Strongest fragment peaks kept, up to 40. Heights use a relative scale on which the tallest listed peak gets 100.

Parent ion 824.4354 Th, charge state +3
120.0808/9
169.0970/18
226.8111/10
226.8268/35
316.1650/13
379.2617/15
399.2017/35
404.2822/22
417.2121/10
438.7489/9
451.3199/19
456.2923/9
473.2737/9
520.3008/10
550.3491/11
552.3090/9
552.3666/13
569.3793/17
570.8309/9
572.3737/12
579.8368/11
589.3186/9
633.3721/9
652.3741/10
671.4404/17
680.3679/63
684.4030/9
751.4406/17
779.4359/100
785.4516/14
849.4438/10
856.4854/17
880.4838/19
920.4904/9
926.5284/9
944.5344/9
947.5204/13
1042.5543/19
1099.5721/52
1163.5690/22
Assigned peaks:
* 633.37 = y5
* 849.44 = y7 +TD
* 920.49 = y8 +A
* 1163.57 = y11 +GGE
* 552.31 = b2 +(+304.21)-GW(+3.99)
* 680.37 = b3 +Q
* 779.44 = b4 +V
* 947.52 = b6 +PA
* 456.29 = y4-CH4SO
* 569.38 = y5-CH4SO
* 684.40 = y6-CH4SO
* 785.45 = y7-CH4SO
* 856.49 = y8-CH4SO
* 1042.55 = y10-CH4SO
* 1099.57 = y11-CH4SO
* 652.37 = a3
* 751.44 = a4
* 316.17 = int PAF
* 417.21 = int PAFT
* 120.08 = imm F
First choice: (+304.21)-GW(+3.99)QVPAFTLGGEATDIVVM(+15.99)R [about even]
Precursor neutral mass: 2470.284 Da

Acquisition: The digestion used trypsin. Mass spectrometer: Orbitrap Fusion Lumos.